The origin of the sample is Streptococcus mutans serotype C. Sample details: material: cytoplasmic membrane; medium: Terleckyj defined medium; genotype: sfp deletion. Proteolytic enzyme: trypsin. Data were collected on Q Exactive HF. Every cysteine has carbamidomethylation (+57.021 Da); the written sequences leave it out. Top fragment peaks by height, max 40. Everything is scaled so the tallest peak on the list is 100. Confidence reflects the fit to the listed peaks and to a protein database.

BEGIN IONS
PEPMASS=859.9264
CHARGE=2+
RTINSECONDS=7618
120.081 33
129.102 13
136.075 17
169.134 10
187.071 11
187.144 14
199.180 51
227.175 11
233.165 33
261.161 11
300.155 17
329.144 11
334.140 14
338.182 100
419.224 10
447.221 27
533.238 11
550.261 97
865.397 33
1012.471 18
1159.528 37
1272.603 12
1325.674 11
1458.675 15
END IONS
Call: IFGELFFSIDPDYR - 99%
Formula: C83H115N17O23
Bonds covered: 7 of 13
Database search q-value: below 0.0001
Protein: Endonuclease (SMU_1485c, Q8DT81)
Protein positions: 395-408
Neutral mass: 1717.838 Da
Ion assignments:
y2	338.182
y4	550.261
y9	1159.528
y7	865.397
immonium F	120.081
a2	233.165
b4	447.221
y8	1012.471
immonium Y	136.075
GEL internal	300.155
y12	1458.675
FGE internal	334.140
y10	1272.603
b2	261.161
GE internal	187.071
y4-NH3	533.238
a4	419.224